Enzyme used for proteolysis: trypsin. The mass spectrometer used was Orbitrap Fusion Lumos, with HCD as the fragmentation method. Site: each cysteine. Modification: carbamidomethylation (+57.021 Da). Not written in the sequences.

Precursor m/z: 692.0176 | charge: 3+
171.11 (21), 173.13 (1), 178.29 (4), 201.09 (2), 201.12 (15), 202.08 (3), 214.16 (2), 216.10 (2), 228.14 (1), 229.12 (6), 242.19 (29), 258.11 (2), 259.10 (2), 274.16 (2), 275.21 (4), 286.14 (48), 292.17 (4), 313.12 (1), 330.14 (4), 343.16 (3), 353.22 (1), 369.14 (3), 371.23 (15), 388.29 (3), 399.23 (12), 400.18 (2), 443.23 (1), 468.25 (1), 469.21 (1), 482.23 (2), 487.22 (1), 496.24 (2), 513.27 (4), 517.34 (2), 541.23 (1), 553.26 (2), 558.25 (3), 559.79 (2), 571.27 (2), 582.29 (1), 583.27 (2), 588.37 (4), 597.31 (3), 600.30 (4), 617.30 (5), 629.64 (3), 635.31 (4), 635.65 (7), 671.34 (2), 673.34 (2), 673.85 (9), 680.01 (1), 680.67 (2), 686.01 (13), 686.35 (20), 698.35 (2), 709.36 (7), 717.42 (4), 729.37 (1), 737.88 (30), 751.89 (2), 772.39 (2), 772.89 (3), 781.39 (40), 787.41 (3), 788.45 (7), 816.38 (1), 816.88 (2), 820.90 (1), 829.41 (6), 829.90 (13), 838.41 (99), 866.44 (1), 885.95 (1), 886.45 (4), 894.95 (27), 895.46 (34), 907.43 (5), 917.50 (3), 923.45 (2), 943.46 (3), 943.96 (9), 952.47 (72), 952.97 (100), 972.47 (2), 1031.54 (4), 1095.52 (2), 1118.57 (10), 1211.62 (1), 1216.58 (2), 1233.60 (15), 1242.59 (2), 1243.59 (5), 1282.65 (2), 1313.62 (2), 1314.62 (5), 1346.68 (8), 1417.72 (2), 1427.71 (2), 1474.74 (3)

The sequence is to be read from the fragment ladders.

A neutral mass of 2073.031 Da follows from the precursor at m/z 692.0176 with charge 3+.

y series read C-terminus first; origin at water plus a proton (19.018):
y2 275.21: +256.19 = perhaps K + K
y3 388.29: +113.08 = L/I
y4 517.34: +129.05 = E
y5 588.37: +71.03 = A
y6 717.42: +129.05 = E
y7 788.45: +71.03 = A
y8 917.50: +129.05 = E
y9 1031.54: +114.04 = N
y10 1118.57: +87.03 = S
y11 1233.60: +115.03 = D
y12 1346.68: +113.08 = L/I
y13 1417.72: +71.04 = A
y14 1474.74: +57.02 = G
Interval from the last y ion to the full peptide (MH+): 599.30 = a gap, not read here

b ions in order from the N-terminus, measured from a proton (1.007):
b2 171.11: +170.10 = a gap that fits A + V, or G + L/I (order open)
b3 286.14: +115.03 = D
b4 399.23: +113.09 = L/I
b5 513.27: +114.04 = N
b6 600.30: +87.03 = S

What the steps support is {170.10}DLNSGALDSNEAEAEL{256.19}; they leave the rest open. Leu and Ile weigh the same, so both are written L.

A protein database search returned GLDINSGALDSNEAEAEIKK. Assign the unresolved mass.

170.10 = GL (calculated 170.106)
256.19 = KK (calculated 256.190)
The peptide's calculated mass is 2073.023 Da.

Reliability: 0.99
Peak labels: b2 at 171.11 | internal-EA at 201.09 | internal-LD-CO at 201.12 | internal-NS at 202.08 | internal-SGA at 216.10 | internal-IN at 228.14 | internal-LD at 229.12 | internal-IK at 242.19 | internal-NSG at 259.10 | y2 at 275.21 | b3 at 286.14 | internal-NSGA at 330.14 | internal-DIN at 343.16 | a4 at 371.23 | y3 at 388.29 | b4 at 399.23 | b5-NH3 at 496.24 | b5 at 513.27 | y4 at 517.34 | y10^2 at 559.79 | b6-H2O at 582.29 | b6-NH3 at 583.27 | y5 at 588.37 | b6 at 600.30 | y11^2 at 617.30 | y18^3 at 635.31 | y18^3 iso1 at 635.65 | y12^2 at 673.85 | precursor-H2O^3 at 686.01 | precursor-NH3^3 at 686.35 | y13^2 at 709.36 | y6 at 717.42 | y14-NH3^2 at 729.37 | y14^2 at 737.88 | y15-H2O^2 at 772.39 | y15-NH3^2 at 772.89 | y15^2 at 781.39 | y7 at 788.45 | y16-H2O^2 at 829.41 | y16-NH3^2 at 829.90 | y16^2 at 838.41 | y17-H2O^2 at 885.95 | y17-NH3^2 at 886.45 | y17^2 at 894.95 | y17^2 iso1 at 895.46 | y8 at 917.50 | y18-H2O^2 at 943.46 | y18-NH3^2 at 943.96 | y18^2 at 952.47 | y18^2 iso1 at 952.97 | y9 at 1031.54 | y10 at 1118.57 | y11-NH3 at 1216.58 | y11 at 1233.60 | y12 at 1346.68 | y13 at 1417.72 | y14 at 1474.74